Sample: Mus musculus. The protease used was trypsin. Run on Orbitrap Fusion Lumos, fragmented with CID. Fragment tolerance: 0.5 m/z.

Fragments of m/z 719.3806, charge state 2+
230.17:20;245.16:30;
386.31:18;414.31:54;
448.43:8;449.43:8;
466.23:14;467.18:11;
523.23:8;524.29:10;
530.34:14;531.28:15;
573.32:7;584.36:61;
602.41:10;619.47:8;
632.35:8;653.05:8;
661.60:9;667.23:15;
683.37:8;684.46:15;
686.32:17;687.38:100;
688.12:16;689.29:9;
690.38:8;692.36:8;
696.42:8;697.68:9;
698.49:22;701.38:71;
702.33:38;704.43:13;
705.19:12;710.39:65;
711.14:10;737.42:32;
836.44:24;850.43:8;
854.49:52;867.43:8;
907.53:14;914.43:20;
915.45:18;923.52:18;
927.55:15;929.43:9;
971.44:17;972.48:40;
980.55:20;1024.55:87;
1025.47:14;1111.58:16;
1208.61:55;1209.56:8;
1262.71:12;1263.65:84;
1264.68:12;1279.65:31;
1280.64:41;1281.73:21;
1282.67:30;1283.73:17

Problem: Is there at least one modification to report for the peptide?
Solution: Modified: yes (a TMT 6/10/11-plex tag on the N-terminus).

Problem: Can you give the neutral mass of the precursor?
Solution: Using (m/z − 1.00728) × 2, the mass is 1436.747 Da.

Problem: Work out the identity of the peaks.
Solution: y10 (1024.55) | b11 (1263.65) | y7 (701.38) | parent-H2O²⁺ (710.39) | b2 (414.31) | y7 M+1 (702.33) | b5 (737.42) | b6 (836.44) | b8 (980.55) | b7 (923.52) | a2 (386.31) | y11 (1111.58) | y9 (927.55) | y10 M+1 (1025.47) | b11 M+1 (1264.68) | y6 (602.41) | y7-H2O (683.37)

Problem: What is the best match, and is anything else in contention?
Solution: (+229.16)-PSPPEVSGPADR (near certain)

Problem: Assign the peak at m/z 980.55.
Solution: The ion b8 accounts for m/z 980.55: the first 8 residues (PSPPEVSG), charge 1+.

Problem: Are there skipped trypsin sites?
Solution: There are none.